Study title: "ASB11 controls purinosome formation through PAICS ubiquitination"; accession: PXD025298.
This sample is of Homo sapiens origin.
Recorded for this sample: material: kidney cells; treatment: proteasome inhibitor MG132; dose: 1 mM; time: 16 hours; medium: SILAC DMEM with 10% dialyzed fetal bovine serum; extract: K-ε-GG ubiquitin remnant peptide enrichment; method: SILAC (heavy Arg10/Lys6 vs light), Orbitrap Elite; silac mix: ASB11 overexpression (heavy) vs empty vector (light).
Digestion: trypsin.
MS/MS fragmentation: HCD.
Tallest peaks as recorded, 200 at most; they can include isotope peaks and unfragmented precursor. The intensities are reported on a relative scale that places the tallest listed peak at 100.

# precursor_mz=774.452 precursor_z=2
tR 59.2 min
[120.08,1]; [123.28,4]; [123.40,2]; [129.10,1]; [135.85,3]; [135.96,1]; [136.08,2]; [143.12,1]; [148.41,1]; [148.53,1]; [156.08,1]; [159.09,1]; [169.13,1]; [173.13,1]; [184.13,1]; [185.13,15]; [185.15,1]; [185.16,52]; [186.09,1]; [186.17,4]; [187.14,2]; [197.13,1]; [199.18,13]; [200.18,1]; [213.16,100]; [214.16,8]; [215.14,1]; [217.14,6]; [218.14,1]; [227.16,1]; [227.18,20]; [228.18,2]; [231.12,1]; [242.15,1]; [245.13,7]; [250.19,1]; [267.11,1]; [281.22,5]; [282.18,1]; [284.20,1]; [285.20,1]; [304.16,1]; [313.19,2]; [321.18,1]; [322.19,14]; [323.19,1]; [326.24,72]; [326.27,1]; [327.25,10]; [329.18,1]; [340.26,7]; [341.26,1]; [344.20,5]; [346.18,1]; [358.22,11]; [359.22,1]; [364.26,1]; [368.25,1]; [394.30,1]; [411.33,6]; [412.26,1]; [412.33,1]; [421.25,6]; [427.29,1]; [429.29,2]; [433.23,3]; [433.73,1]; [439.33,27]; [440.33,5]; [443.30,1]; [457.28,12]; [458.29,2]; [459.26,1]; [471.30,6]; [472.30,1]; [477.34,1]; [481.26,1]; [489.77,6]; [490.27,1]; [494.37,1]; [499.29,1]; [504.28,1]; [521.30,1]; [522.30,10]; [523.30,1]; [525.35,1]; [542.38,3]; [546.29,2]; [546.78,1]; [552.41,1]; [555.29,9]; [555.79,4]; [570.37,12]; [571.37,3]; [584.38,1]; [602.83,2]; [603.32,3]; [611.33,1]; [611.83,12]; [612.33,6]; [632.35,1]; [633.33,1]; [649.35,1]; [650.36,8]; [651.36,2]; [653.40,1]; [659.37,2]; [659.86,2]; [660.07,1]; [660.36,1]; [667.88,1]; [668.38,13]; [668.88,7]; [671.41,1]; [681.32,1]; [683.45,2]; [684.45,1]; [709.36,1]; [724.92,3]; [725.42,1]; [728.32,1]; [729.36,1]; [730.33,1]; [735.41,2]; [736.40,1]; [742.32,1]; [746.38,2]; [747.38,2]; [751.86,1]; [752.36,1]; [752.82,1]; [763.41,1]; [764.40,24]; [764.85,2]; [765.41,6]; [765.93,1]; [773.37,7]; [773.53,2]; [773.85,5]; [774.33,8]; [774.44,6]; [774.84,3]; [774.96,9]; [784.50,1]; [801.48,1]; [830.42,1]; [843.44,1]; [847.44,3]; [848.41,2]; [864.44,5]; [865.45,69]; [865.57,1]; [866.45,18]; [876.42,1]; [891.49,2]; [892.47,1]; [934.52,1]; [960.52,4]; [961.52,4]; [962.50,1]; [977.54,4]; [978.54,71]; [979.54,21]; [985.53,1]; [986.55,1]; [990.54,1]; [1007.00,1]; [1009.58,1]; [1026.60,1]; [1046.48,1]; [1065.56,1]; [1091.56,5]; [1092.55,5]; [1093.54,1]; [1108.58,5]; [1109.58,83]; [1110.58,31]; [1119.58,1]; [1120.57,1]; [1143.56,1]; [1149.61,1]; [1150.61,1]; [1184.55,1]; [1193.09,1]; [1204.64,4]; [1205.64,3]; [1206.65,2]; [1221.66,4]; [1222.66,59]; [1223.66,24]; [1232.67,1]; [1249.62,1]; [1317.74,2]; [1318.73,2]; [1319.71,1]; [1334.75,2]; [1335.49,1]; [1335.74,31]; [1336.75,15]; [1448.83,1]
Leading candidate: VIILMLTNQTVHR(+10), probability 0.99
Calculated mass: 1546.8893 Da
Bond coverage: 12 of 12
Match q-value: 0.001
Protein's organism: Homo sapiens
Precursor neutral mass: 1546.889 Da
Annotated peaks:
* 213.16 = b2
* 1109.58 = y9
* 326.24 = b3
* 978.54 = y8
* 865.45 = y7
* 1222.66 = y10
* 185.16 = a2
* 1335.74 = y11
* 1110.58 = y9 isotope
* 439.33 = b4
* 1223.66 = y10 isotope
* 764.40 = y6
* 979.54 = y8 isotope
* 227.18 = internal II
* 866.45 = y7 isotope
* 185.13 = y1
* 1336.75 = y11 isotope
* 322.19 = y2
* 199.18 = internal II-CO
* 668.38 = y11^2+
* 611.83 = y10^2+
* 570.37 = b5
* 358.22 = internal ILM
* 522.30 = y4
* 327.25 = b3 isotope
* 555.29 = y9^2+
* 650.36 = y5
* 214.16 = b2 isotope
* 245.13 = internal LM
* 668.88 = y11^2+ isotope
* 340.26 = internal IIL
* 612.33 = y10^2+ isotope
* 421.25 = y3
* 489.77 = y8^2+
* 765.41 = y6 isotope
* 471.30 = internal IILM
* 411.33 = a4
* 217.14 = internal LM-CO
* 440.33 = b4 isotope
* 1091.56 = y9-H2O
* 1092.55 = y9-NH3
* 186.17 = a2 isotope
* 555.79 = y9^2+ isotope
* 1204.64 = y10-H2O
* 847.44 = y7-H2O
* 603.32 = y10-NH3^2+
* 1205.64 = y10-H2O isotope
* 724.92 = y12^2+
* 433.23 = y7^2+
* 542.38 = a5
* 571.37 = b5 isotope
* 659.86 = y11-NH3^2+
* 683.45 = b6
* 602.83 = y10-H2O^2+
* 747.38 = y6-NH3
* 651.36 = y5 isotope
* 546.29 = y9-H2O^2+
* 228.18 = internal II isotope
* 187.14 = internal LT-CO
* 1318.73 = y11-NH3
* 659.37 = y11-H2O^2+
* 1317.74 = y11-H2O
* 1206.65 = y10-H2O 2nd isotope
* 490.27 = y8^2+ isotope
* 359.22 = internal ILM isotope
* 546.78 = y9-H2O^2+ isotope
* 633.33 = y5-NH3
* 472.30 = internal IILM isotope
* 215.14 = internal LT
* 1093.54 = y9-NH3 isotope
* 1448.83 = y12
* 725.42 = y12^2+ isotope
* 481.26 = y8-NH3^2+
* 1319.71 = y11-NH3 isotope
* 523.30 = y4 isotope
* 200.18 = internal II-CO isotope
* 459.26 = internal LMLT
* 784.50 = b7
* 346.18 = internal MLT
* 632.35 = y5-H2O
* 660.36 = y11-NH3^2+ isotope
* 323.19 = y2 isotope
* 329.18 = internal LTN
* 1026.60 = b9
* 218.14 = internal LM-CO isotope
* 433.73 = y7^2+ isotope
* 1009.58 = b9-NH3
* 341.26 = internal IIL isotope
* 412.33 = a4 isotope
* 197.13 = internal LT-H2O
* 684.45 = b6 isotope